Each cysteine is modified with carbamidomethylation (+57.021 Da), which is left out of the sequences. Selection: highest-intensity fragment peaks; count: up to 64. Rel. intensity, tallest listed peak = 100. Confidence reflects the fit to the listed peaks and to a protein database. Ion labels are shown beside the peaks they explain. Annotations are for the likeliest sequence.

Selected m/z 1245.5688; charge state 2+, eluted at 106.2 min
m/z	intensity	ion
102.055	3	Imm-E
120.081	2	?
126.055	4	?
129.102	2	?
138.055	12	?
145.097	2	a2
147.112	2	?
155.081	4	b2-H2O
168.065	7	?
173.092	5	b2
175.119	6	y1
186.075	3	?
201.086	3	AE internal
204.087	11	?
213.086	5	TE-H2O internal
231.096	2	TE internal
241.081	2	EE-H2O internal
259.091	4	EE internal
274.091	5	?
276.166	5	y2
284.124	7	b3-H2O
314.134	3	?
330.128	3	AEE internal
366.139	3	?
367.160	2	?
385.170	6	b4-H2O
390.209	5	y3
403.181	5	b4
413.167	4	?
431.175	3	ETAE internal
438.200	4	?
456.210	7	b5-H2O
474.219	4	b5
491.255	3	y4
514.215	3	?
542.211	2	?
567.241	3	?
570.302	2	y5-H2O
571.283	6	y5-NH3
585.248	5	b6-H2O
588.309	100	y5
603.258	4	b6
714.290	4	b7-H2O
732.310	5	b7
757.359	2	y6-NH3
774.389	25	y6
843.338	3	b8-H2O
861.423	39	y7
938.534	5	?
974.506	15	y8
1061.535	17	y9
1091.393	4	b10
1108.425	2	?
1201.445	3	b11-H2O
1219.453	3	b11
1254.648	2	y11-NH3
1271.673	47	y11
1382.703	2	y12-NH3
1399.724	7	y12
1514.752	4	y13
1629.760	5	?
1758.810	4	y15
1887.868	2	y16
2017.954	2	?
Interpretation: ATETAEEEDDQPLSLSWPTNTR
Confidence: very high, 99%
Modifications: none
Calculated monoisotopic mass: 2489.1194 Da
Precursor mass error: +1.5 ppm
Matched intensity: 82%
Bonds covered: 17 of 21
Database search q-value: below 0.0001
Precursor neutral mass: 2489.123 Da
Order not shown by the fragments: A1-T2, E3-T4, E8-D9, P12-L13

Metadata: Taxon: Mus musculus. Experimental condition: genotype: wild type; material: forebrain; extract: integral membrane fraction (carbonate-extracted); time: adult. The digestion used trypsin.